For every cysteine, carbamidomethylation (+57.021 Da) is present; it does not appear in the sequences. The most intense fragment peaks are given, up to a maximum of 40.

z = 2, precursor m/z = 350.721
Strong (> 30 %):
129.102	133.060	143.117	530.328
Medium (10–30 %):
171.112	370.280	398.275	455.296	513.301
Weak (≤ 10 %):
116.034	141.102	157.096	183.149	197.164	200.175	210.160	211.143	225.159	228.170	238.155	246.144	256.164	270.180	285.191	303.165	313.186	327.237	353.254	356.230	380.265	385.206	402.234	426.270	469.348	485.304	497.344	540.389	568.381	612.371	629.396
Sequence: AVKVGIN
Confidence: confident
Lower-ranked matches: n/a
Modified residues: none; Elemental formula: C31H57N9O9; Explained intensity: 88%; Bond coverage: 6 of 6; Source protein: Glyceraldehyde-3-phosphate dehydrogenase 1 (gapA, P09124); Protein positions: 2-8; Protein's organism: Bacillus subtilis
Fragment assignments:
y1-NH3	116.034
int VG-CO	129.102
y1	133.060
a2	143.117
int VG	157.096
b2	171.112
int VK-CO	200.175
int VK	228.170
y2	246.144
int VGI	270.180
int KVG	285.191
y3	303.165
int VKV	327.237
a4	370.280
b4-H2O	380.265
y4-NH3	385.206
b4	398.275
y4	402.234
b5	455.296
y5-NH3	513.301
y5	530.328
a6	540.389
b6	568.381
y6-NH3	612.371
y6	629.396

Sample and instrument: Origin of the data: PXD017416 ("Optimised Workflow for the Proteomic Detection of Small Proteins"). The specimen is from Bacillus subtilis subsp. subtilis str. 168. Experimental condition: strain: 168 trp+; material: cells (intracellular proteins); extract: Lys-C digest; method: Q Exactive, HCD. Peptide fragmentation: HCD.